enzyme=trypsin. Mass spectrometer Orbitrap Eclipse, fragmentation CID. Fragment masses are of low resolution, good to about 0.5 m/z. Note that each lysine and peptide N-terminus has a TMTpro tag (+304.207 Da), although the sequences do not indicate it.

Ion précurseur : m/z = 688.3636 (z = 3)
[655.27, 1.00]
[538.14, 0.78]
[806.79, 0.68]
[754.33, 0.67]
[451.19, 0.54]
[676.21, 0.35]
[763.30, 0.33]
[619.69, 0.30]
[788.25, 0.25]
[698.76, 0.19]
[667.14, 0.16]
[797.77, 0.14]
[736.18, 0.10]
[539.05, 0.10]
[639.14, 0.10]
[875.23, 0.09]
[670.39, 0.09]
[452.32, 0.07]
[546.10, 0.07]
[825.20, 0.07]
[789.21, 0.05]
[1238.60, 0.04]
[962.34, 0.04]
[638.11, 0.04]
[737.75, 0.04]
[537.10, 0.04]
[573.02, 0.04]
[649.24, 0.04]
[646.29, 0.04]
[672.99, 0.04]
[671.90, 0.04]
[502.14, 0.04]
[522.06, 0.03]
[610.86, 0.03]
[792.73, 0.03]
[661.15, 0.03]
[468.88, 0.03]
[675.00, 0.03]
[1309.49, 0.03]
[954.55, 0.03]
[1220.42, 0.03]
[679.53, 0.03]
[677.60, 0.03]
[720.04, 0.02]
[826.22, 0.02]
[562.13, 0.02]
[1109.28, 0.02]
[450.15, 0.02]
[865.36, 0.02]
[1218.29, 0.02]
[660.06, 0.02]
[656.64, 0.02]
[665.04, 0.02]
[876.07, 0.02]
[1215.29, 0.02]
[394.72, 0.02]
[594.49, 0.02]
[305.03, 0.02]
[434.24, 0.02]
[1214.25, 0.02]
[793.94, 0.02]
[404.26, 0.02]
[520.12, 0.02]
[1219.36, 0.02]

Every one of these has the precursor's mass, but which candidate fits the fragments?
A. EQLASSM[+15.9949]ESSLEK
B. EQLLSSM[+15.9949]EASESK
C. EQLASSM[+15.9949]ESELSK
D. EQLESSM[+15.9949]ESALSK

Option: B; peptide: EQLLSSM[+15.9949]EASESK.

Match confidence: 0.99
Fragment matches: b9^2+ = 655.27; y2 = 538.14; b12^2+ = 806.79; y4 = 754.33; y1 = 451.19; b11^2+ = 763.30; b8^2+ = 619.69; b4 = 788.25; b10^2+ = 698.76; y3 = 667.14; b12-H2O^2+ = 797.77; y4-H2O = 736.18; y2 isotope = 539.05; b5 = 875.23; y1 isotope = 452.32; y5 = 825.20; b4 isotope = 789.21; b8 = 1238.60; b6 = 962.34; y9^2+ = 638.11; y3-H2O = 649.24; b9 = 1309.49; b8-H2O = 1220.42; y5 isotope = 826.22; b2 = 562.13; b7 = 1109.28; b5 isotope = 876.07